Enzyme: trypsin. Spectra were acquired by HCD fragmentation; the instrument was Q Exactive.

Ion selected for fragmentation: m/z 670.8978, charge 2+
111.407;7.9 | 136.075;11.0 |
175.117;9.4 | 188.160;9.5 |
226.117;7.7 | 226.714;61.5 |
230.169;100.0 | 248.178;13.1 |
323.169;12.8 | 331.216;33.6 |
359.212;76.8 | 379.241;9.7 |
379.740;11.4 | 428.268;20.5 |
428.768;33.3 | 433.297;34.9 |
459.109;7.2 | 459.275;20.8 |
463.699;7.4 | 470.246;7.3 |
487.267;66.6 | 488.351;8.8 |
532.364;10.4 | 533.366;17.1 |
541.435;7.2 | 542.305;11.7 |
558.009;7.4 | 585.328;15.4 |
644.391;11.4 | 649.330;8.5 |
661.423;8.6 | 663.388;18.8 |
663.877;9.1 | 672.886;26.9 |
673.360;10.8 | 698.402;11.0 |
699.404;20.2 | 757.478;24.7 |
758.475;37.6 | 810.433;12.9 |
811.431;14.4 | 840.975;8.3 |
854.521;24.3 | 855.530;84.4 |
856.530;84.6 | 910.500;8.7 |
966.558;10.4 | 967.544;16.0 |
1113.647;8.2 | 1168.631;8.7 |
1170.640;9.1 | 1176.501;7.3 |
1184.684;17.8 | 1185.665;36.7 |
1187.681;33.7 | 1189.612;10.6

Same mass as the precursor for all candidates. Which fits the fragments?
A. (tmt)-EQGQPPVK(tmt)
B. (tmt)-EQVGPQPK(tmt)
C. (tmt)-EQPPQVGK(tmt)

Answer: C ((tmt)-EQPPQVGK(tmt)).

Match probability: 99%
Assigned peaks: [(230.169, "cleaved tag"), (359.212, "b1"), (487.267, "b2"), (433.297, "y2"), (331.216, "a1"), (757.478, "y5"), (854.521, "y6"), (459.275, "a2"), (323.169, "internal-QPP"), (532.364, "y3"), (379.241, "y5^2+"), (470.246, "b2-NH3")]